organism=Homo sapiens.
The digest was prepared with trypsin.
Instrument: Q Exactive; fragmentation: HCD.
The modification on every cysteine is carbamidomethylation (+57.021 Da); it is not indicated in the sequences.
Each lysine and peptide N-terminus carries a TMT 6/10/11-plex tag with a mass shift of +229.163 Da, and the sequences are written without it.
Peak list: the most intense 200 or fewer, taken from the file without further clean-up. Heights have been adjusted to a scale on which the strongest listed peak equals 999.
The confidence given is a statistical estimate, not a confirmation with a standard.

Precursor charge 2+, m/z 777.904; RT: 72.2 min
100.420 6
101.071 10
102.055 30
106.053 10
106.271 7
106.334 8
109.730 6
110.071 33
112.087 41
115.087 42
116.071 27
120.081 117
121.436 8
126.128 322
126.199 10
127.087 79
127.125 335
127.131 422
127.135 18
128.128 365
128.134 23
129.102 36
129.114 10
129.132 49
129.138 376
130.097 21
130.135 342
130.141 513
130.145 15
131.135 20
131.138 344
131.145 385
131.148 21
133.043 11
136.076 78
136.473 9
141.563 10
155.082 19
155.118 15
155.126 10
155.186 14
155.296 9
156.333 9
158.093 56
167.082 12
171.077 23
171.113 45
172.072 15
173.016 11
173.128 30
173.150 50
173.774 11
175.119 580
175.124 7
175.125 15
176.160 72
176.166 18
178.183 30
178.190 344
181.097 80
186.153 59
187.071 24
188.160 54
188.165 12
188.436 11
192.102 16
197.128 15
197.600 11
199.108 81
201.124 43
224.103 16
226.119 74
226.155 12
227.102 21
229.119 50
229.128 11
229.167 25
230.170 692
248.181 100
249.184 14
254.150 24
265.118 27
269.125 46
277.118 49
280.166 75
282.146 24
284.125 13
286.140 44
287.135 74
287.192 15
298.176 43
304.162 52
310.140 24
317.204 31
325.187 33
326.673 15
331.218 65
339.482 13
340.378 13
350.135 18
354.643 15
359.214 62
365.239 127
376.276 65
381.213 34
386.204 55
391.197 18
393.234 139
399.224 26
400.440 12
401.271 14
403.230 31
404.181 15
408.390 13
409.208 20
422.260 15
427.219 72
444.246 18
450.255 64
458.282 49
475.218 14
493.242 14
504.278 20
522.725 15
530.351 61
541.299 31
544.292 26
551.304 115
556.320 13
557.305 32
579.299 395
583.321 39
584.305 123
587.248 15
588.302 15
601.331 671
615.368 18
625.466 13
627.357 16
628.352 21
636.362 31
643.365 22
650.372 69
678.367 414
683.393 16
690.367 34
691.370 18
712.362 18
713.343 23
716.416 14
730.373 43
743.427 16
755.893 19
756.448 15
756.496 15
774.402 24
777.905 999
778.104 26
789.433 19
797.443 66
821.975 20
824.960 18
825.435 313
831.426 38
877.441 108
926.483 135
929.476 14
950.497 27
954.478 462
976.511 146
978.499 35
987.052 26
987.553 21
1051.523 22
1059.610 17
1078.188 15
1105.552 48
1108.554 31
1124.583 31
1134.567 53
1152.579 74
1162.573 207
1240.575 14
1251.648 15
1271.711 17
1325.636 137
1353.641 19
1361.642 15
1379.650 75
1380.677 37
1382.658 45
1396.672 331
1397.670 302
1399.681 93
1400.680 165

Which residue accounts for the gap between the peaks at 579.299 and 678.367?
Delta = 99.068; match: valine (V) (residue mass 99.068).

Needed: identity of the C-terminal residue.
Residue: arginine (R).

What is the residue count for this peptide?
11 residues.

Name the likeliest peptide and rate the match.
YGEVFEPTVER [0.99]

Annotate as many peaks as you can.
777.91 → precursor^2+
230.17 → tag ion
601.33 → y5
175.12 → y1
130.14 → reporter
954.48 → b6
127.13 → reporter
678.37 → b4
579.30 → b3
131.15 → reporter
129.14 → reporter
128.13 → reporter
131.14 → reporter
130.14 → reporter
127.13 → reporter
126.13 → reporter
825.44 → b5
1162.57 → y10
976.51 → y8
393.23 → b1
926.48 → a6
365.24 → a1
584.31 → y5-NH3
120.08 → imm. F
551.30 → a3
877.44 → y7
199.11 → internal PT
181.10 → internal PT-H2O
136.08 → imm. Y
280.17 → internal PTV-H2O
287.14 → y2-NH3
1152.58 → b8
427.22 → internal EPTV
650.37 → a4
797.44 → a5
450.26 → b2
158.09 → y1-NH3
386.20 → y3-NH3
1134.57 → b8-H2O
304.16 → y2
229.12 → internal EV
129.13 → reporter
277.12 → internal FE
1105.55 → y9
171.11 → internal PT-CO
286.14 → internal GEV
298.18 → internal PTV
201.12 → internal TV
730.37 → y6
112.09 → imm. R-NH3
583.32 → y5-H2O
403.23 → y3
1124.58 → a8
102.06 → imm. E
173.13 → internal TV-CO
187.07 → internal GE
713.34 → y6-NH3
128.13 → reporter
1051.52 → b7
131.15 → reporter
227.10 → internal EP
504.28 → y4
131.14 → reporter
127.14 → reporter
712.36 → y6-H2O
130.15 → reporter
1251.65 → b9
422.26 → a2
475.22 → internal FEPT
129.11 → imm. R

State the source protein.
Tyrosine-protein kinase receptor UFO (AXL, P30530), residues 481 to 491.

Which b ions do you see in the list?
b1, b2, b3, b4, b5, b6, b7, b8 and b9.

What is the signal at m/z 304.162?
The ion y2 gives the peak at m/z 304.162; it corresponds to the last 2 residues (ER), charge 1+.

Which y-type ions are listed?
y1, y2, y3, y4, y5, y6, y7, y8, y9 and y10.